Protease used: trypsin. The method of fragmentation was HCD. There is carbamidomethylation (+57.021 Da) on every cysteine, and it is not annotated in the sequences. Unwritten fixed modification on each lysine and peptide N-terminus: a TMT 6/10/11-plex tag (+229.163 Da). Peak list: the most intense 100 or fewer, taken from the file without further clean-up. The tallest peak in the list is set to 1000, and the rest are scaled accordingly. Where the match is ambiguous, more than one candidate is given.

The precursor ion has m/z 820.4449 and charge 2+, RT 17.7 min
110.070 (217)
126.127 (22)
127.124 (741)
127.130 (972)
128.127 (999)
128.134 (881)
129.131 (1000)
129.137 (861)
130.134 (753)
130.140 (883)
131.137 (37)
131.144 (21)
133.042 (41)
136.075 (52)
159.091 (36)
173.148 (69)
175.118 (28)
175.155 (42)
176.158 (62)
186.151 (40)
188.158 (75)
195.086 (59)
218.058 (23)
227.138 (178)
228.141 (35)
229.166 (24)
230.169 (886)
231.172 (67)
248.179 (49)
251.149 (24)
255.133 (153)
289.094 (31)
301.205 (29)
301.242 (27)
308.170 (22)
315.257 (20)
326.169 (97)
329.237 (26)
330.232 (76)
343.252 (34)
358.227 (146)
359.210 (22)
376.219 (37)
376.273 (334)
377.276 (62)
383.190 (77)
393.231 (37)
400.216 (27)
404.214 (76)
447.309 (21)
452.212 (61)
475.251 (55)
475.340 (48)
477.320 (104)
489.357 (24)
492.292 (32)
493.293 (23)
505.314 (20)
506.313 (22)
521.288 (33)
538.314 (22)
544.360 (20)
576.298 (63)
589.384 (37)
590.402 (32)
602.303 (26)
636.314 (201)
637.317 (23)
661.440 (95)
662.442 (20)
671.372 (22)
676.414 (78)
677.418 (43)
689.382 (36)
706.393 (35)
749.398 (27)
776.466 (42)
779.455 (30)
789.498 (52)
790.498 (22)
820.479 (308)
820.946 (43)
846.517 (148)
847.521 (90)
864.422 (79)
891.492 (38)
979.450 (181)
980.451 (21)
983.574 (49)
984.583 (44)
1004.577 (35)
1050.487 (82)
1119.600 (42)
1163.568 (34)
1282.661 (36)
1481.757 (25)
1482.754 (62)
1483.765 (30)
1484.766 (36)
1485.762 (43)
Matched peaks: 129.131 tag reporter, 128.127 tag reporter, 127.130 tag reporter, 230.169 whole tag, 130.140 tag reporter, 128.134 tag reporter, 129.137 tag reporter, 130.134 tag reporter, 127.124 tag reporter, 376.273 y1, 636.314 b3, 979.450 b6, 358.227 b1, 477.320 y2, 661.440 y4, 1050.487 b7, 864.422 b5, 330.232 a1, 231.172 whole tag M+1, 377.276 y1 M+1, 136.075 immonium Y, 1119.600 y8, 776.466 y5, 891.492 y6, 131.137 tag reporter, 1282.661 y9, 1004.577 y7, 1163.568 b8, 521.288 b2, 590.402 y3, 749.398 b4, 637.317 b3 M+1, 126.127 tag reporter, 131.144 tag reporter, 980.451 b6 M+1, 662.442 y4 M+1
First choice: QYDIDDAITK
P(correct): 99%
Modifications: only the fixed ones | Calculated mass: 1638.8870 Da | Mass error: -7.2 ppm | Matched intensity: 75% | Cleavages seen: 9 of 9